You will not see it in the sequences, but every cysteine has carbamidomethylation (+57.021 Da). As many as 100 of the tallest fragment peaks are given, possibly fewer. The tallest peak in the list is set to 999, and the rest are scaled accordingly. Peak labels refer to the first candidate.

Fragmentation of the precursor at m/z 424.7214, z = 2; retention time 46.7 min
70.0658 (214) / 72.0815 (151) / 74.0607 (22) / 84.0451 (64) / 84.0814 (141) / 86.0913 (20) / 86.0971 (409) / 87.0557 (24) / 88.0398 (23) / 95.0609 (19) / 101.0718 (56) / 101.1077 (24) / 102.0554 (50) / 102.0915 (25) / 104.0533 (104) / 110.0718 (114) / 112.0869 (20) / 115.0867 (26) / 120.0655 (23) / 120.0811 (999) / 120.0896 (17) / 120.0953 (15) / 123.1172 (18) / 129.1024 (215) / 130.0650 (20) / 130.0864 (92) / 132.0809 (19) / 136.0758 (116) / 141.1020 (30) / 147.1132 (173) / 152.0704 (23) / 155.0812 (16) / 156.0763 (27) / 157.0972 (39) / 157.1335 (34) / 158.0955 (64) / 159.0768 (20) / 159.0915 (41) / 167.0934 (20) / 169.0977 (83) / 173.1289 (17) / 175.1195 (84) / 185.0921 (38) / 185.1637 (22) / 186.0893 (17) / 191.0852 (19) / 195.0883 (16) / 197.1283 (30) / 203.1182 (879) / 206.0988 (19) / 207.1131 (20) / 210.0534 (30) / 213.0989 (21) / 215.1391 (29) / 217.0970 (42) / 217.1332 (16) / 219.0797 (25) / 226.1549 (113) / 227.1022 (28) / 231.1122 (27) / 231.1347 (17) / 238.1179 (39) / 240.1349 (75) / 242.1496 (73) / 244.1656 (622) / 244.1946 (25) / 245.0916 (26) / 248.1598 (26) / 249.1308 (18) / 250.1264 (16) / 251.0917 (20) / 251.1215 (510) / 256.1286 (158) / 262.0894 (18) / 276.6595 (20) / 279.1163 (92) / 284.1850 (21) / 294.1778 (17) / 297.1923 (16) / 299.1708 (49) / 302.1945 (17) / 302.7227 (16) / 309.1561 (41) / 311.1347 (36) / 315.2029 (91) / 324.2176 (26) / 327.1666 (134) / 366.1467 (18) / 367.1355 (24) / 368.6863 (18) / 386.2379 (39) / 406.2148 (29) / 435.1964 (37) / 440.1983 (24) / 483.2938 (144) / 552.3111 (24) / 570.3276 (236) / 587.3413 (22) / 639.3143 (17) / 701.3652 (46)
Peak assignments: y1 (147.1132); y2 (244.1656); y3 (315.2029); y4 (386.2379); y5 (483.2938); y5^2 (242.1496); y6 (570.3276); y7 (701.3652); b2 (279.1163); b3 (366.1467); y1-H2O (129.1024); y1-NH3 (130.0864); y2-H2O (226.1549); y3-H2O (297.1923); y6-H2O (552.3111); y6-H2O^2 (276.6595); a2 (251.1215); int. PA-CO (141.1020); int. SP-CO (157.0972); int. PA (169.0977); int. SP (185.0921); int. MS-CO (191.0852); int. MS (219.0797); int. SPA-H2O (238.1179); int. PAA (240.1349); int. SPA (256.1286); int. SPAA (327.1666); imm. P (70.0658); imm. K-NH3 (84.0814); imm. K (101.1077); imm. M (104.0533); imm. F (120.0811)
Proposed sequence: FMSPAAPK, probability 99%
Modifications: none; Monoisotopic mass: 847.4262 Da; Precursor mass error: +2.4 ppm; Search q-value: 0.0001; Protein: DNA topoisomerase 2 top-2 (top-2, Q23670); Position in protein: 1321-1328; Observed mass: 847.428 Da; Stretches of unproven order: none

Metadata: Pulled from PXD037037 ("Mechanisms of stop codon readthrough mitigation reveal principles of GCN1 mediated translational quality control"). Organisms in this study: Caenorhabditis elegans and Homo sapiens. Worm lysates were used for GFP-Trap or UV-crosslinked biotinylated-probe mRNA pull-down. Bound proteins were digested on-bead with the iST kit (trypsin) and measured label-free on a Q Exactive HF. Cleaved with trypsin. Instrument used: Q Exactive HF. Fragmentation used: HCD.